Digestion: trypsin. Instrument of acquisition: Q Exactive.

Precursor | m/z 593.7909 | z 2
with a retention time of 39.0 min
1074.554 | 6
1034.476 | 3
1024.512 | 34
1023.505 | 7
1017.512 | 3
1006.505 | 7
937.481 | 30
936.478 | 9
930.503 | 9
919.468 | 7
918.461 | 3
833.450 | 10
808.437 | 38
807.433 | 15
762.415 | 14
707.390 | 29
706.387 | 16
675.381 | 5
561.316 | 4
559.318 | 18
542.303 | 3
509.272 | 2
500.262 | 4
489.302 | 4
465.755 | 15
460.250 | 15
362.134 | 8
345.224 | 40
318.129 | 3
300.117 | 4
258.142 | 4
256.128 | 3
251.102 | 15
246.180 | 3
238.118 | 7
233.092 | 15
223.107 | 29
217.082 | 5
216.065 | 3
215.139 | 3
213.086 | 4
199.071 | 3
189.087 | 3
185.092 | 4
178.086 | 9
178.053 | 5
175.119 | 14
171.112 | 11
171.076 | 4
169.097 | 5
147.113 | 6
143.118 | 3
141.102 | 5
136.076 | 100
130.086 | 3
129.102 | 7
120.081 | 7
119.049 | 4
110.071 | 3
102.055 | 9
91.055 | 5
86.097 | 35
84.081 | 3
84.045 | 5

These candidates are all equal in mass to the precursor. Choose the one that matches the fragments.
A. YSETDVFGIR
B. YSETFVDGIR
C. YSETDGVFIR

Candidate B, YSETFVDGIR. A count of matched b and y ions gives 7 for A, 9 for B and 6 for C.

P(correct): 0.99
Assignments:
m/z 175.119: y1
m/z 345.224: y3
m/z 460.250: y4
m/z 559.318: y5
m/z 706.387: y6
m/z 807.433: y7
m/z 936.478: y8
m/z 1023.505: y9
m/z 251.102: b2
m/z 918.461: y8-H2O
m/z 233.092: b2-H2O
m/z 362.134: b3-H2O
m/z 223.107: a2
m/z 189.087: int SE-CO
m/z 199.071: int SE-H2O
m/z 217.082: int SE
m/z 300.117: int SET-H2O
m/z 318.129: int SET
m/z 84.045: E-H2O immonium
m/z 86.097: L/I immonium
m/z 102.055: E immonium
m/z 120.081: F immonium
m/z 136.076: Y immonium
Another precursor seems to contribute: IGSPASWTAAVK/2 at m/z 594.32, with y1 147.113, b2 171.112, y2 246.180, y5 489.302, y6 675.381, y7 762.415, y8 833.450, y9 930.503, y11 1074.554